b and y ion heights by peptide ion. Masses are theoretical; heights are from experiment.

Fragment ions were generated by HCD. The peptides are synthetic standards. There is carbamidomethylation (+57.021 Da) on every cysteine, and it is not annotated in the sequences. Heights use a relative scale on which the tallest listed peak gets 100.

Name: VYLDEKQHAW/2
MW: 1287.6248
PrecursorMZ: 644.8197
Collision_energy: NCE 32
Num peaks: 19
205.097 36 y1
263.139 100 b2
276.134 31 y2
399.698 7 y6^2
413.193 35 y3
457.212 15 y7^2
491.250 8 b4
507.256 23 b8^2
513.754 42 y8^2
541.252 11 y4
542.775 14 b9^2
595.285 48 y9^2
669.347 24 y5
798.389 26 y6
876.446 11 b7
913.416 89 y7
1013.505 10 b8
1026.500 96 y8
1189.564 16 y9

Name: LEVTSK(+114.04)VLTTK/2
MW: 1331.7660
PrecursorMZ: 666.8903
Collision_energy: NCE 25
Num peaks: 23
147.113 7 y1
243.134 99 b2
248.160 15 y2
342.202 28 b3
349.208 36 y3
443.250 13 b4
445.769 4 y7^2
462.292 22 y4
496.293 13 y8^2
530.282 5 b5
545.827 99 y9^2
561.361 18 y5
610.348 26 y10^2
772.420 6 b6
803.499 17 y6
871.488 13 b7
890.531 47 y7
984.572 23 b8
991.578 100 y8
1085.620 9 b9
1090.647 70 y9
1186.668 4 b10
1219.689 5 y10

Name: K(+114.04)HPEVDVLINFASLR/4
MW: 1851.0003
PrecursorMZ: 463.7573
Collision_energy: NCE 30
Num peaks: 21
175.119 16 y1
288.203 7 y2
297.174 4 y5^2
353.188 2 b5^2
354.195 2 y6^2
375.235 67 y3
380.204 18 b2
410.701 26 b6^2
446.272 78 y4
460.235 54 b7^2
516.777 31 b8^2
573.319 6 b9^2
593.341 63 y5
606.299 4 b4
630.341 2 b10^2
705.368 7 b5
707.383 100 y6
820.395 56 b6
919.463 98 b7
1032.547 35 b8
1145.631 2 b9

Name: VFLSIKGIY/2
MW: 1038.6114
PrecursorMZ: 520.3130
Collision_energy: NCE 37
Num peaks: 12
182.081 39 y1
247.144 100 b2
295.165 4 y2
360.228 5 b3
447.260 5 b4
480.282 87 y4
560.344 1 b5
593.366 15 y5
680.398 32 y6
745.461 12 b7
793.482 22 y7
940.550 5 y8

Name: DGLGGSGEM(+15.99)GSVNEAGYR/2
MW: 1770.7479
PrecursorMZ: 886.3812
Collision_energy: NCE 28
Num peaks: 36
173.056 4 b2
175.119 21 y1
286.140 17 b3
338.182 14 y2
343.161 10 b4
395.204 65 y3
400.183 9 b5
466.241 55 y4
487.215 16 b6
544.236 4 b7
550.245 7 y10^2
595.283 29 y5
614.767 2 y11^2
643.278 5 y12^2
673.279 17 b8
686.794 16 y13^2
709.326 75 y6
715.304 27 y14^2
743.815 64 y15^2
800.357 23 y16^2
808.395 37 y7
820.314 11 b9
828.868 7 y17^2
895.427 31 y8
952.448 100 y9
964.368 6 b11
1063.436 6 b12
1099.484 57 y10
1177.479 2 b13
1228.526 17 y11
1285.548 47 y12
1306.522 6 b14
1372.580 19 y13
1377.559 3 b15
1429.601 12 y14
1486.623 14 y15

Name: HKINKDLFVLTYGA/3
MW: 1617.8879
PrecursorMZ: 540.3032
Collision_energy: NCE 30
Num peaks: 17
147.076 100 y2
247.148 5 b4^2
266.161 10 b2
310.140 25 y3
379.245 4 b3
411.187 3 y4
425.251 5 b7^2
498.785 12 b8^2
548.319 37 b9^2
604.861 29 b10^2
655.385 55 b11^2
736.410 5 b6
736.917 12 b12^2
765.427 5 b13^2
849.494 3 b7
996.562 6 b8
1095.631 4 b9

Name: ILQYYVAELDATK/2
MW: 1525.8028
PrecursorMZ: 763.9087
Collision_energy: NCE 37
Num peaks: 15
147.113 24 y1
227.175 62 b2
248.160 39 y2
319.198 55 y3
355.234 53 b3
434.225 62 y4
518.297 6 b4
547.309 56 y5
676.351 43 y6
681.361 2 b5
747.388 100 y7
846.457 56 y8
1009.520 52 y9
1172.583 33 y10
1300.642 4 y11

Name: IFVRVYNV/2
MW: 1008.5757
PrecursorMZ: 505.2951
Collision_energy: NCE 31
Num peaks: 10
118.086 17 y1
232.129 9 y2
261.160 19 b2
516.329 11 b4
615.398 21 b5
650.362 26 y5
749.430 100 y6
778.461 26 b6
892.504 31 b7
896.499 75 y7

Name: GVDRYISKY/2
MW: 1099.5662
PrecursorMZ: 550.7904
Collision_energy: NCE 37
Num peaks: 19
157.097 19 b2
182.081 60 y1
272.124 8 b3
296.148 2 b5^2
310.176 44 y2
396.206 2 b7^2
397.208 17 y3
415.232 3 y6^2
428.225 100 b4
460.253 3 b8^2
510.292 2 y4
522.280 1 y8^2
591.289 82 b5
673.356 1 y5
704.373 70 b6
791.405 69 b7
829.457 3 y6
919.500 32 b8
944.484 13 y7

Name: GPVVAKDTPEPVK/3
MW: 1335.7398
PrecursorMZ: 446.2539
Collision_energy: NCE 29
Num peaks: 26
147.113 31 y1
155.081 100 b2
246.181 5 y2
254.150 29 b3
285.168 18 y5^2
334.192 2 b7^2
335.692 2 y6^2
343.234 62 y3
353.218 4 b4
424.255 2 b5
457.253 36 y8^2
472.277 4 y4
492.772 58 y9^2
497.764 2 b10^2
542.306 80 y10^2
569.329 50 y5
591.840 75 y11^2
640.366 3 y12^2
667.377 4 b7
670.377 22 y6
768.425 7 b8
785.404 52 y7
913.499 17 y8
984.536 26 y9
994.520 5 b10
1083.604 2 y10

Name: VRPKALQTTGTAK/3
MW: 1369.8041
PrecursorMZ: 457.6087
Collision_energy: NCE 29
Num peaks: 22
147.113 45 y1
218.150 18 y2
241.166 2 b4^2
256.177 30 b2
276.684 13 b5^2
333.227 25 b6^2
376.219 25 y4
397.256 10 b7^2
447.780 4 b8^2
477.267 39 y5
481.325 23 b4
526.814 4 b10^2
552.362 31 b5
558.325 15 y11^2
577.338 8 b11^2
578.314 100 y6
612.857 14 b12^2
665.446 16 b6
706.373 43 y7
793.504 11 b7
819.457 9 y8
890.494 2 y9

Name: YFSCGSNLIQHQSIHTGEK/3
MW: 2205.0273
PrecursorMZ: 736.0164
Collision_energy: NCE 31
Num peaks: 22
147.113 5 y1
276.155 2 y2
311.139 25 b2
333.177 11 y3
398.171 5 b3
434.225 16 y4
518.762 6 y9^2
571.283 20 y5
639.333 3 y11^2
684.367 2 y6
695.875 2 y12^2
752.897 2 y13^2
771.400 11 y7
796.413 9 y14^2
824.924 33 y15^2
899.458 9 y8
904.939 19 y16^2
948.455 100 y17^2
1021.989 15 y18^2
1036.517 19 y9
1164.576 14 y10
1277.660 7 y11